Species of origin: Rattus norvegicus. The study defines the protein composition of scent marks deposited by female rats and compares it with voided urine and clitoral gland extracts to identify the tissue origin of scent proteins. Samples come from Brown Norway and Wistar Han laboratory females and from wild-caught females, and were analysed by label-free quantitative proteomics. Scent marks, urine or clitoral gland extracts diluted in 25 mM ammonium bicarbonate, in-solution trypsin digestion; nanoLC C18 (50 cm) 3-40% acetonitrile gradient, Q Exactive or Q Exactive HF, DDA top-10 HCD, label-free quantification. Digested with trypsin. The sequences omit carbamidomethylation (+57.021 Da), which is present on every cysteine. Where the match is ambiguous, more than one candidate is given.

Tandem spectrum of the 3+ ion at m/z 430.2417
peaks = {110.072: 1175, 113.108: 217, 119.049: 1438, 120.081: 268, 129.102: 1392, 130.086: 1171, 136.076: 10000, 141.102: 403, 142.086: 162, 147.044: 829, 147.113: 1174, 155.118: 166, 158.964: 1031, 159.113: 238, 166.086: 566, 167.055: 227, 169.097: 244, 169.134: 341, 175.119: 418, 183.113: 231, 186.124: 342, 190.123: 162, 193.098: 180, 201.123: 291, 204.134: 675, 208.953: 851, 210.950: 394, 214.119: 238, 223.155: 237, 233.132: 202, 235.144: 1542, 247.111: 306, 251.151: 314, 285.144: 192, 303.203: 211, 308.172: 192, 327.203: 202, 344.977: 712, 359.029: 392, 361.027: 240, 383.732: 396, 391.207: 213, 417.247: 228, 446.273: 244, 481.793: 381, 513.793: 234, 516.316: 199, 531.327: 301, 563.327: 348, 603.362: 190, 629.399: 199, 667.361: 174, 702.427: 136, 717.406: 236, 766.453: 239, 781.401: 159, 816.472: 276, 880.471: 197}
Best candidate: unidentified